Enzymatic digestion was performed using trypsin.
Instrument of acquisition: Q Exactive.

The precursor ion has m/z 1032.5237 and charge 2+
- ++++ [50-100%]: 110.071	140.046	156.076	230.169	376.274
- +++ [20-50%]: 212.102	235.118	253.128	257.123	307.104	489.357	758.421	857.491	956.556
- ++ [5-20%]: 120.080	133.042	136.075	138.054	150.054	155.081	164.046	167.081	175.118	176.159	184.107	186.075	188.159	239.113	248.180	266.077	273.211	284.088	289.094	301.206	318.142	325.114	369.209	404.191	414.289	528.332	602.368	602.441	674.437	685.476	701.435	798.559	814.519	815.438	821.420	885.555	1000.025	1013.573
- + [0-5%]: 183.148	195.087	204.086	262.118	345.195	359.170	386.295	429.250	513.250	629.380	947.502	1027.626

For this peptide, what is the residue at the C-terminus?
H = histidine.

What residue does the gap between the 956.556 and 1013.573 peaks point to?
The gap is 57.017, which matches glycine (G), residue mass 57.021.

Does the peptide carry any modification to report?
The answer is yes: a TMT 6/10/11-plex tag on the N-terminus and carbamidomethylation on C9.

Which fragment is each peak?
y1 +H: 156.076
y2 +T: 257.123
y3 +F: 404.191
b1 +(tmt)-A: 301.206
b2 +I: 414.289
b3 +N: 528.332
b4 +T: 629.380
b5 +E: 758.421
b6 +V: 857.491
b7 +V: 956.556
b8 +G: 1013.573
y2-H2O: 239.113
a1: 273.211
a2: 386.295
imm H: 110.071
imm F: 120.080
imm C(cam): 133.042
whole tag: 230.169

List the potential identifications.
(tmt)-AINTEVVGC(cam)SVDSVFTH
Estimated confidence: 0.90
Next best: none close

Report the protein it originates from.
thioredoxin-dependent peroxiredoxin (NEMVEDRAFT_v1g188090, A7SC77), residues 115 to 131.